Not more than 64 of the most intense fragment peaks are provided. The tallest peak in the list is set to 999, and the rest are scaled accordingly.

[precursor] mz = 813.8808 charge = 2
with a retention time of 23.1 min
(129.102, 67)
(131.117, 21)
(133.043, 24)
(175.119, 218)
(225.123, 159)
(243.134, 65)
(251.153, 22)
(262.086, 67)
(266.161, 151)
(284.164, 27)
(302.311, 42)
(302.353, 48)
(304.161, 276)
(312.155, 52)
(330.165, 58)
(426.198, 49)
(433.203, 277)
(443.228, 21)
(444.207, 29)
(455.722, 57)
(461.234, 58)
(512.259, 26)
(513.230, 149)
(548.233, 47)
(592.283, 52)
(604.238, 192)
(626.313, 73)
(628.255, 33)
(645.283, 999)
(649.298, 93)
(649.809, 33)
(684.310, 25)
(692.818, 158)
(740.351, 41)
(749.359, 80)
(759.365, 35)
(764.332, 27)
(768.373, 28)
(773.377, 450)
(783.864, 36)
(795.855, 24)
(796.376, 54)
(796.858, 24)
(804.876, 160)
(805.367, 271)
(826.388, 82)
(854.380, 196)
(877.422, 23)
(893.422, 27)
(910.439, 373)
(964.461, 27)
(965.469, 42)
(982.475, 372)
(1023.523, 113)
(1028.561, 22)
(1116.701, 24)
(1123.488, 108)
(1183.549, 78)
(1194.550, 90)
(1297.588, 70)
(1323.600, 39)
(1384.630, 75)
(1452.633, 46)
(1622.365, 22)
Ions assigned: 645.283 y5; 773.377 y6; 910.439 y7; 982.475 b8; 433.203 y3; 304.161 y2; 805.367 p-NH3²⁺; 175.119 y1; 854.380 b7; 604.238 b5; 804.876 p-H2O²⁺; 225.123 b2-H2O; 692.818 y11²⁺; 266.161 internal HK; 1023.523 y8; 649.298 y10²⁺; 1194.550 b10; 826.388 a7; 749.359 y12²⁺; 1183.549 y9; 1384.630 y11; 1297.588 y10; 243.134 b2; 330.165 b3; 455.722 y7²⁺; 592.283 y9²⁺; 312.155 b3-H2O; 426.198 b4-H2O; 548.233 y4; 1452.633 b12; 740.351 y12-H2O²⁺; 1323.600 b11; 628.255 y5-NH3; 444.207 b4; 964.461 b8-H2O; 893.422 y7-NH3; 512.259 y8²⁺; 684.310 y11-NH3²⁺; 133.043 imm C(cam)
First choice: [+42.0106]-SLSNC[+57.0215]LHKPDEER (confidence 70%); [+42.0106]-SLSNC[+57.0215]IHKPDEER (confidence 25%)
These differ only by I and L, which have the same mass.

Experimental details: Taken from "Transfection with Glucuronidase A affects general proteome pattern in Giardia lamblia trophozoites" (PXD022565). Organism: Giardia duodenalis assemblage B. Trophozoite pellets lysed in 8 M urea, reduced, alkylated, acetone precipitated, trypsin digested; 500 ng injected in triplicate on EASY-nLC 1000 C18 60 min gradient, Q Exactive HF, top-15 data-dependent acquisition. Conditions of this sample: strain: WBC6; material: trophozoites; genotype: wild type (untransfected); medium: modified TYI-S-33. Digestion of the proteins employed trypsin. Peptides were fragmented with HCD and the spectra were recorded on Q Exactive HF.